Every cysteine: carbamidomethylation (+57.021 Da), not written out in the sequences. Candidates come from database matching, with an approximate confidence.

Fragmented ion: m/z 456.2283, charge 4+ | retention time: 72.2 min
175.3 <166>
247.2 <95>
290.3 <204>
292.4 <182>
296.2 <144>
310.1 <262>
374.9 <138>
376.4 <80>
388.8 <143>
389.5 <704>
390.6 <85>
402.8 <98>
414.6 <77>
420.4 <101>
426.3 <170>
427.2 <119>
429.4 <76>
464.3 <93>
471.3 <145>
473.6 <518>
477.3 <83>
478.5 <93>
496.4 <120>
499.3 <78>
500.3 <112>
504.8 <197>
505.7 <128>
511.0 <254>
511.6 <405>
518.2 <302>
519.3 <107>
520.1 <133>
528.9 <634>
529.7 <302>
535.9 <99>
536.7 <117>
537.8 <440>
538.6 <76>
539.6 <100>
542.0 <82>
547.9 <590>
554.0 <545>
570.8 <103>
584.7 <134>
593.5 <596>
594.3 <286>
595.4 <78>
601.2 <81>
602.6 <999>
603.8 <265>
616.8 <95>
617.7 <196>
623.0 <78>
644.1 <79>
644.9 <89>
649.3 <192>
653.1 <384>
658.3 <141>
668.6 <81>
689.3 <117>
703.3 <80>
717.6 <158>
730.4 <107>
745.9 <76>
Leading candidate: YKTPEEEAKEVEVDR
Posterior probability: 99%
Mods: none
Formula: C78H124N20O30
Error: +2.7 ppm
Intensity explained: 41%
From protein: Collagen alpha-1(XII) chain (COL12A1, F1N401)
Observed mass: 1820.884 Da
Residues the ladder does not order: T3-E5, A8-E10
Ion assignments:
y1 175.3
y2 290.3
b2 292.4
b6^2+ 374.9
b3-NH3 376.4
y3 389.5
y3 M+1 390.6
y8^2+ 473.6
y4 518.2
y4 M+1 519.3
y9^2+ 537.8
y14^3+ 554.0
y10^2+ 602.6
y5 617.7
b11-H2O^2+ 644.1
b11^2+ 653.1
b12^2+ 717.6

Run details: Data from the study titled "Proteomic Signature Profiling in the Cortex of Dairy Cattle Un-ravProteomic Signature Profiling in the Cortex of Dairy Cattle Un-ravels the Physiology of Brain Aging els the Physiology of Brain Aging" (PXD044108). The biological material was derived from Bos taurus. Conditions of this sample: material: brain cortex; health: healthy; treatment: aged (16-24 years). Digestion protease: trypsin. Instrument and fragmentation method: LTQ Orbitrap, CID. Fragment tolerance: 0.5 m/z.